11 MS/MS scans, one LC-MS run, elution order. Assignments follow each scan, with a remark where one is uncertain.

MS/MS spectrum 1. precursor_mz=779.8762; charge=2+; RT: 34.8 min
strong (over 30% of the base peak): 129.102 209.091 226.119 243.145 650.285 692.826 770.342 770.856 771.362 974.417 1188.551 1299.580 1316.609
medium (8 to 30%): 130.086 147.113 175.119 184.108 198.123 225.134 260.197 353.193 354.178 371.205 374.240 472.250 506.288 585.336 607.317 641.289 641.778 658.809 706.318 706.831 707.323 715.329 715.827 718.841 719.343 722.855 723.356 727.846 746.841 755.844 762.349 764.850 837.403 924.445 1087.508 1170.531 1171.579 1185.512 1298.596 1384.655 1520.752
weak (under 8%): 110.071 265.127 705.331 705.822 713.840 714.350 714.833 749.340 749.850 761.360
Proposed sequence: NKQTYSTEPNNLK and a sodium ion in place of a proton (+21.982 Da), position not fixed by the fragments (confidence 0.90)
Observed mass: 1557.738 Da
Explained peaks:
m/z 129.102: y1-H2O
m/z 130.086: y1-NH3
m/z 147.113: y1
m/z 225.134: b2-H2O
m/z 226.119: b2-NH3
m/z 243.145: b2
m/z 260.197: y2
m/z 353.193: b3-H2O
m/z 354.178: b3-NH3
m/z 371.205: b3
m/z 374.240: y3
m/z 472.250: b4
m/z 585.336: y5
m/z 641.778: b11-NH3(2+)
m/z 650.285: b11(2+)
m/z 658.809: y11(2+)
m/z 705.331: b6-NH3
m/z 706.831: b12(2+)
m/z 713.840: y12-H2O(2+)
m/z 714.350: y12-NH3(2+)
m/z 719.343: y6-NH3
m/z 722.855: y12(2+)
m/z 723.356: y12(2+) 13C
m/z 771.362: parent-NH3(2+)
m/z 837.403: y7
m/z 924.445: y8
m/z 974.417: b8
m/z 1087.508: y9
m/z 1170.531: y10-H2O
m/z 1185.512: b10
m/z 1188.551: y10
m/z 1298.596: y11-H2O
m/z 1316.609: y11

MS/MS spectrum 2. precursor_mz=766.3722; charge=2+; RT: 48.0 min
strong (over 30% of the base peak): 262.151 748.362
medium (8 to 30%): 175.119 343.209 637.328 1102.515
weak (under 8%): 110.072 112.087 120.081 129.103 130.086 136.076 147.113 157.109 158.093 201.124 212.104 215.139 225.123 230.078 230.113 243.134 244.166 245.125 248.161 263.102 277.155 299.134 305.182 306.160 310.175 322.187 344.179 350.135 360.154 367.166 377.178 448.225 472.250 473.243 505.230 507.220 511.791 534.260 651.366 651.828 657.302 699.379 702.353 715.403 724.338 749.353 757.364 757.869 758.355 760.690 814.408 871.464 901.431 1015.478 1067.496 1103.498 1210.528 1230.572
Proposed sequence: LSTQSNSN(deam)NIEPAR (confidence 0.95)
Chemical formula: C61H102N20O26
Matched intensity: 22%
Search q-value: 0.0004
Protein: E3 ubiquitin-protein ligase TRIP12 (TRIP12, Q14669)
Observed mass: 1530.730 Da
Explained peaks:
m/z 112.087: immonium R-NH3
m/z 157.109: y1-H2O
m/z 158.093: y1-NH3
m/z 175.119: y1
m/z 201.124: b2
m/z 343.209: y3
m/z 472.250: y4
m/z 657.302: y12-H2O(2+)
m/z 699.379: y6
m/z 757.364: parent-H2O(2+)
m/z 757.869: parent-NH3(2+)
m/z 814.408: y7
m/z 901.431: y8
m/z 1015.478: y9
m/z 1102.515: y10
m/z 1230.572: y11

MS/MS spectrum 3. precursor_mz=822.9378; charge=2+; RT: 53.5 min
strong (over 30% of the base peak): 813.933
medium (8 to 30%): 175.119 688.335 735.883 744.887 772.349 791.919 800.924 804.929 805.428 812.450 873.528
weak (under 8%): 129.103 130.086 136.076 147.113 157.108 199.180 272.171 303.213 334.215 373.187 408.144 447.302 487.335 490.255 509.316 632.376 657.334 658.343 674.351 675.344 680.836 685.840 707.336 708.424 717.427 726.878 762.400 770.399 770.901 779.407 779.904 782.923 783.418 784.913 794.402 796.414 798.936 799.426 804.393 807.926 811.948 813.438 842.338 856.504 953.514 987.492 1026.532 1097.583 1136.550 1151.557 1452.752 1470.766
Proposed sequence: LITYGSDRTEALKR + a sodium ion in place of a proton (+21.982 Da) (site open) (confidence 0.40)
Observed mass: 1643.861 Da
Explained peaks:
m/z 136.076: immonium Y
m/z 157.108: y1-H2O
m/z 175.119: y1
m/z 199.180: a2
m/z 303.213: y2
m/z 487.335: y4
m/z 717.427: y6
m/z 726.878: b13-H2O(2+)
m/z 735.883: b13(2+)
m/z 772.349: b7
m/z 813.933: parent-H2O(2+)
m/z 856.504: y7-NH3
m/z 873.528: y7
m/z 1452.752: b13-H2O
m/z 1470.766: b13

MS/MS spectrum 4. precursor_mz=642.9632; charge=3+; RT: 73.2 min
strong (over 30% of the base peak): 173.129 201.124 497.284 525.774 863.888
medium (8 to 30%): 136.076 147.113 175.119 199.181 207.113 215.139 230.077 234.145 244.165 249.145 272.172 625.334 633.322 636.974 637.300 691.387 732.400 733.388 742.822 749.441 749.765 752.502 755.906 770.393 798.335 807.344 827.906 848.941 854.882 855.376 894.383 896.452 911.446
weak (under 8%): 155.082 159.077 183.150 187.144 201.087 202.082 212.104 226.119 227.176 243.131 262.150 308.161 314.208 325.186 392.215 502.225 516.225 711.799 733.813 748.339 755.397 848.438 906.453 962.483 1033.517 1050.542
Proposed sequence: SLLEGQEDHYNNLSASK, carrying a sodium ion in place of a proton (+21.982 Da) at an undetermined site (confidence 0.90)
Protein: Keratin, type I cytoskeletal 19 (KRT19, P08727)
Observed mass: 1925.868 Da
Explained peaks:
m/z 136.076: immonium Y
m/z 147.113: y1
m/z 159.077: int SA
m/z 173.129: a2
m/z 199.181: int LL-CO
m/z 201.124: b2
m/z 227.176: int LL
m/z 234.145: y2
m/z 314.208: b3
m/z 392.215: y4
m/z 516.225: b9(2+)
m/z 711.799: b12(2+)
m/z 733.388: y7
m/z 733.813: y13-H2O(2+)
m/z 742.822: y13(2+)
m/z 798.335: y14-H2O(2+)
m/z 807.344: y14(2+)
m/z 854.882: y15-H2O(2+)
m/z 855.376: y15-NH3(2+)
m/z 863.888: y15(2+)
m/z 894.383: b8
m/z 896.452: y8
m/z 1033.517: y9

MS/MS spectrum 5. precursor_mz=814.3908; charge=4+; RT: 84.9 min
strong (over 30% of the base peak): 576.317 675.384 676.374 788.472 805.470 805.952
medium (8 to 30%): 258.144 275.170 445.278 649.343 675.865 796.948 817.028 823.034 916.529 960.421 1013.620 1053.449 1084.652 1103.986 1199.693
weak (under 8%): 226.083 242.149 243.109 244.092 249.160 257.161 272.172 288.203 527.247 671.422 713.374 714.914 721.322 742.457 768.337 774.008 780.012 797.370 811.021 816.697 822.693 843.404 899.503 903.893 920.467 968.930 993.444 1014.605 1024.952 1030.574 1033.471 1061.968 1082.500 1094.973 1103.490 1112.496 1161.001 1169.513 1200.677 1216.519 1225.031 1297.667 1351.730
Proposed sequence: QLQDKLNESDEQHQENEGTNQLVMGIQK picked at isotope +1 (confidence 0.90)
Chemical formula: C133H217N41O52S
Matched intensity: 46%
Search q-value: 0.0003
Observed mass: 3253.534 Da (M+1 peak)
Explained peaks:
m/z 242.149: b2
m/z 243.109: int NQ
m/z 244.092: int QD
m/z 257.161: y2-H2O
m/z 258.144: y2-NH3
m/z 275.170: y2
m/z 445.278: y4
m/z 576.317: y5
m/z 675.384: y6
m/z 780.012: b20(3+)
m/z 788.472: y7
m/z 822.693: b21(3+)
m/z 823.034: b21(3+) 13C
m/z 899.503: y8-NH3
m/z 916.529: y8
m/z 960.421: b16-NH3(2+)
m/z 968.930: b16(2+)
m/z 1024.952: b17-NH3(2+)
m/z 1030.574: y9
m/z 1033.471: b17(2+)
m/z 1053.449: b18-NH3(2+)
m/z 1061.968: b18(2+)
m/z 1103.490: b19-H2O(2+)
m/z 1103.986: b19-NH3(2+)
m/z 1112.496: b19(2+)
m/z 1161.001: b20-NH3(2+)
m/z 1169.513: b20(2+)
m/z 1225.031: b21-NH3(2+)

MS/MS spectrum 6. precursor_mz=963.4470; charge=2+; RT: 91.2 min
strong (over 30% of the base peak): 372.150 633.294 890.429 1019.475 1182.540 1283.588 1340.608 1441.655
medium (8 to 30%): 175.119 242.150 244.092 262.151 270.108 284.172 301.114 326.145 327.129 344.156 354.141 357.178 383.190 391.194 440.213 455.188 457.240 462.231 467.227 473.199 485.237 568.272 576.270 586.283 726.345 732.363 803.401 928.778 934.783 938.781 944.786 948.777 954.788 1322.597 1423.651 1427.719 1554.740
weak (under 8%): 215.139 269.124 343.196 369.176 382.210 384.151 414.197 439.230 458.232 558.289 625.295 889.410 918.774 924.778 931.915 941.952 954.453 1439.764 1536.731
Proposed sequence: QDQLQLLM(ox)EEQDLER with a sodium ion in place of a proton (+21.982 Da) (unlocalised) (confidence 0.40)
Observed mass: 1924.879 Da
Explained peaks:
m/z 175.119: y1
m/z 244.092: b2
m/z 326.145: y2
m/z 344.156: a3
m/z 354.141: b3-H2O
m/z 357.178: int DQL
m/z 372.150: b3
m/z 439.230: y3
m/z 457.240: a4
m/z 467.227: b4-H2O
m/z 485.237: b4
m/z 1423.651: y11-H2O
m/z 1441.655: y11
m/z 1536.731: y12-H2O
m/z 1554.740: y12

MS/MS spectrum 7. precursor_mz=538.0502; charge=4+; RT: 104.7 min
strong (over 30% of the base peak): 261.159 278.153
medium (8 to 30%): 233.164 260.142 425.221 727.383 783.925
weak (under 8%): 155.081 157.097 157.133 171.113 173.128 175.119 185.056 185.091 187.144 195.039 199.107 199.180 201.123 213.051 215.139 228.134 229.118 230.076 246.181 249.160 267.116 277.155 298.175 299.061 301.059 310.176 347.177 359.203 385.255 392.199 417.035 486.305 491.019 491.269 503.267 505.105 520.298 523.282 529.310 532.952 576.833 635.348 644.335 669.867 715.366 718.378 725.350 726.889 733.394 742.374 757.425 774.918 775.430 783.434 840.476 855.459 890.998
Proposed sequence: LGPTTLLN(deam)GELRPYHTPLR (confidence 0.90)
Chemical formula: C97H157N27O28
Matched intensity: 13%
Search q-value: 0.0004
Protein: Uncharacterized protein KIAA1671 (KIAA1671, Q9BY89)
Observed mass: 2148.172 Da
Explained peaks:
m/z 171.113: b2
m/z 175.119: y1
m/z 385.255: y3
m/z 486.305: y4
m/z 520.298: y8(2+)
m/z 576.833: y9(2+)
m/z 669.867: y11(2+)
m/z 718.378: y12-H2O(2+)
m/z 727.383: y12(2+)
m/z 774.918: y13-H2O(2+)
m/z 783.925: y13(2+)
m/z 840.476: y14(2+)
m/z 890.998: y15(2+)

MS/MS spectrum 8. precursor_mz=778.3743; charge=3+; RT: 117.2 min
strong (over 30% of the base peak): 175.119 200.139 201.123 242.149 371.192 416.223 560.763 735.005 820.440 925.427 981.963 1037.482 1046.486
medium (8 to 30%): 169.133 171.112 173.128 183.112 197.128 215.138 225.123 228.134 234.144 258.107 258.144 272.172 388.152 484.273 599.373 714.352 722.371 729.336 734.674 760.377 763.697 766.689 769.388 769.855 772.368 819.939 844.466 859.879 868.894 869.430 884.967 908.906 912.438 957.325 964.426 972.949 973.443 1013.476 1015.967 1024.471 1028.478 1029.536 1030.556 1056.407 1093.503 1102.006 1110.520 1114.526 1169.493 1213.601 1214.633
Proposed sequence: IQEIIEQLDVTTSEYEKEK with a calcium ion in place of two protons (+37.947 Da); the site is not settled (confidence 0.90)
Protein: 60 kDa heat shock protein, mitochondrial (HSPD1, P10809)
Observed mass: 2332.101 Da
Explained peaks:
m/z 225.123: b2-NH3
m/z 242.149: b2
m/z 258.144: y2-H2O
m/z 371.192: b3
m/z 484.273: b4
m/z 772.368: parent-H2O(3+)
m/z 859.879: y14-H2O(2+)
m/z 868.894: y14(2+)
m/z 912.438: y7
m/z 925.427: y15(2+)
m/z 972.949: y16-H2O(2+)
m/z 973.443: y16-NH3(2+)
m/z 981.963: y16(2+)
m/z 1013.476: y8
m/z 1037.482: y17-H2O(2+)
m/z 1046.486: y17(2+)
m/z 1102.006: y18-NH3(2+)
m/z 1110.520: y18(2+)
m/z 1114.526: y9
m/z 1213.601: y10

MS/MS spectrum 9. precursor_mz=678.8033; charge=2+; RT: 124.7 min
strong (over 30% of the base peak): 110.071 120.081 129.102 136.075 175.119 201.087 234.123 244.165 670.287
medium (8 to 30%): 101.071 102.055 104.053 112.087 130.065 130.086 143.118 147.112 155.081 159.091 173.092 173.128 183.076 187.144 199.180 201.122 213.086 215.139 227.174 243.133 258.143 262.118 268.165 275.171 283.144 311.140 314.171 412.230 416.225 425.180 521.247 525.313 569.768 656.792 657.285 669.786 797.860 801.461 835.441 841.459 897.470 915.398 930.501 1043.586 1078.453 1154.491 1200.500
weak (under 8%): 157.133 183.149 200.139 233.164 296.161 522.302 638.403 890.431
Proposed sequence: unidentified
Observed mass: 1355.592 Da

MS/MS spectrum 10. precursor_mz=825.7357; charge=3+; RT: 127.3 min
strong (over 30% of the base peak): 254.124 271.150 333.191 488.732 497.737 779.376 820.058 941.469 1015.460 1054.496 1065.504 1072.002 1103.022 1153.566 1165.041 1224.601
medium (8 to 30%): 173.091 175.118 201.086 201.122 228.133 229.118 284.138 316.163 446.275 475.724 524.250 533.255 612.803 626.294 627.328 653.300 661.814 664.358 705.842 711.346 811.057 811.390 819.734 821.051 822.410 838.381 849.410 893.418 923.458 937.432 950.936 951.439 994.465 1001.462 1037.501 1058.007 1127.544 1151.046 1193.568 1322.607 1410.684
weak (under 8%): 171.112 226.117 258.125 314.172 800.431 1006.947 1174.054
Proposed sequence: unknown
Observed mass: 2474.185 Da

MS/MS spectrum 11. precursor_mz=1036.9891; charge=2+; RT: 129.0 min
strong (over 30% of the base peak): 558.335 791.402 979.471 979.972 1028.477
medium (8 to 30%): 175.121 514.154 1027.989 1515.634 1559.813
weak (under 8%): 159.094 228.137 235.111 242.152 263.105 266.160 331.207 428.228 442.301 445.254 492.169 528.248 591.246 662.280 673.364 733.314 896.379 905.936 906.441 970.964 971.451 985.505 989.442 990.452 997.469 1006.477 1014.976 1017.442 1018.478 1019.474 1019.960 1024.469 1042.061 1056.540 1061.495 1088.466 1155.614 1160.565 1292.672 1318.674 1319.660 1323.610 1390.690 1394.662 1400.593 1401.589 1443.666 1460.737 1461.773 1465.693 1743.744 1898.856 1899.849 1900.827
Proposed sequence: DFGGDVAAYVAPTNDLNGVR + a sodium ion in place of a proton (+21.982 Da) (site open) (confidence 0.90)
Observed mass: 2071.964 Da
Explained peaks:
m/z 175.121: y1
m/z 235.111: a2
m/z 263.105: b2
m/z 331.207: y3
m/z 428.228: y4-NH3
m/z 445.254: y4
m/z 514.154: b5
m/z 558.335: y5
m/z 673.364: y6
m/z 905.936: y18(2+)
m/z 906.441: y18(2+) 13C
m/z 970.964: y19-NH3(2+)
m/z 979.471: y19(2+)
m/z 979.972: y19(2+) 13C
m/z 985.505: y9
m/z 1017.442: b10
m/z 1027.989: parent-H2O(2+)
m/z 1028.477: parent-NH3(2+)
m/z 1056.540: y10
m/z 1088.466: b11
m/z 1155.614: y11
m/z 1318.674: y12
m/z 1400.593: b14
m/z 1460.737: y14
m/z 1515.634: b15
m/z 1559.813: y15
m/z 1898.856: b19
m/z 1899.849: b19 13C

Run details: The study's record names Homo sapiens and Mus musculus. Protein digestion was performed with trypsin. Source instrument: Q Exactive.